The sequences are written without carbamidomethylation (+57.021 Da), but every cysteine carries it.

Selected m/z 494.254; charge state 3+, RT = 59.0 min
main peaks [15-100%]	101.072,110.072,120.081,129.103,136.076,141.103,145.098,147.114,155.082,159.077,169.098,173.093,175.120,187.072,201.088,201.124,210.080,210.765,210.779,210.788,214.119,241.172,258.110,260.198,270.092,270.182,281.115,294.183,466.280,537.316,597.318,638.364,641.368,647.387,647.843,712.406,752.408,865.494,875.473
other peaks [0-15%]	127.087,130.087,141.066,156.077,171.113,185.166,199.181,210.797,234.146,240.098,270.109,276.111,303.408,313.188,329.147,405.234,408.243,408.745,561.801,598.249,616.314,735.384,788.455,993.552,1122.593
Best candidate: DATAEQINTAYRK [high]
PTMs: none | Elemental formula: C62H101N19O23 | Cleavages seen: 10 of 12 | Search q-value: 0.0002 | Organism: Drosophila melanogaster | Precursor neutral mass: 1479.740 Da
Marked peaks:
- imm Q, 101.072
- y1-H2O+, 129.103
- y1-NH3+, 130.087
- imm Y, 136.076
- y1+, 147.114
- a2+, 159.077
- b2+, 187.072
- b3-H2O+, 270.109
- internal-AEQ, 329.147
- y3+, 466.280
- y4+, 537.316
- y9++, 561.801
- y10++, 597.318
- b6-H2O+, 598.249
- y5+, 638.364
- y11++, 647.843
- y6-NH3+, 735.384
- y6+, 752.408
- y7+, 865.494
- y8+, 993.552
- y9+, 1122.593

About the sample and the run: The sample is from Drosophila melanogaster. The proteins were cleaved with trypsin. Peptide fragmentation: HCD.